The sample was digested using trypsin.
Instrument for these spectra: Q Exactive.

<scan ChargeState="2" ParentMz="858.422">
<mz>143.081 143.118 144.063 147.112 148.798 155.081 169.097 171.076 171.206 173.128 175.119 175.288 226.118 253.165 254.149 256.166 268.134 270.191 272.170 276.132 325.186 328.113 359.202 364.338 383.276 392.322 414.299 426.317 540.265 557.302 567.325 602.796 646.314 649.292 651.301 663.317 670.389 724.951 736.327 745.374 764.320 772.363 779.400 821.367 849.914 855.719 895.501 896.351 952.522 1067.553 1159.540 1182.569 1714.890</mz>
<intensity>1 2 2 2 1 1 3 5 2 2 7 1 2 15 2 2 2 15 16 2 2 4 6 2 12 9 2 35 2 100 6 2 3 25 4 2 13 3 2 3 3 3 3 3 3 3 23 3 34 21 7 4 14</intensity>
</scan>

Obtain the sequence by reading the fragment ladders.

The uncharged mass of the precursor at m/z 858.422 (2+) is 1714.829 Da.

For the y series, read from the C-terminus and start from water plus a proton (19.018):
y1 175.119: +156.101 = R
y2 272.170: +97.051 = P
y3 359.202: +87.032 = S
y5 557.302: +198.100 = possibly P + T (order not shown)
y6 670.389: +113.087 = L/I
y8 895.501: +225.112 = possibly P + Q (order not shown)
y9 952.522: +57.021 = G
y10 1067.553: +115.031 = D
y11 1182.569: +115.016 = D
Final y -> MH+: 533.27 = unidentified residues

b ions, from the N-terminus, starting at a proton (1.007):
b2 270.191: +269.184 = possibly L/I + R (order not shown)
b3 383.276: +113.085 = L/I
b? 649.292: +266.016 = unidentified residues
b? 764.320: +115.028 = D
b? 1159.540: +395.220 = unidentified residues

b 383.276 plus y 1182.569 differs from the neutral mass plus two protons by 151.00 = C(+47.98)

The steps fix <269.184>LC[+47.9847]DDG<225.112>L<198.100>SPR, where a mass stands for residues that they leave open. L = Leu or Ile.

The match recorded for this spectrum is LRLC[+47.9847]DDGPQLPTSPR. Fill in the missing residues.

269.184: LR, 269.185 by calculation
225.112: PQ, 225.111 by calculation
198.100: PT, 198.100 by calculation
Peptide mass: 1714.831 Da (calculated).

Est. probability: 0.90
Explained peaks: 175.12 [y_1], 272.17 [y_2], 359.20 [y_3], 557.30 [y_5], 670.39 [y_6], 895.50 [y_8], 952.52 [y_9], 1067.55 [y_10], 1182.57 [y_11], 270.19 [b_2], 383.28 [b_3], 649.29 [b_5], 764.32 [b_6], 1159.54 [b_10], 253.17 [b_2-NH3], 736.33 [a_6], 849.91 [parent-NH3^2], 155.08 [GP internal], 226.12 [PQ internal]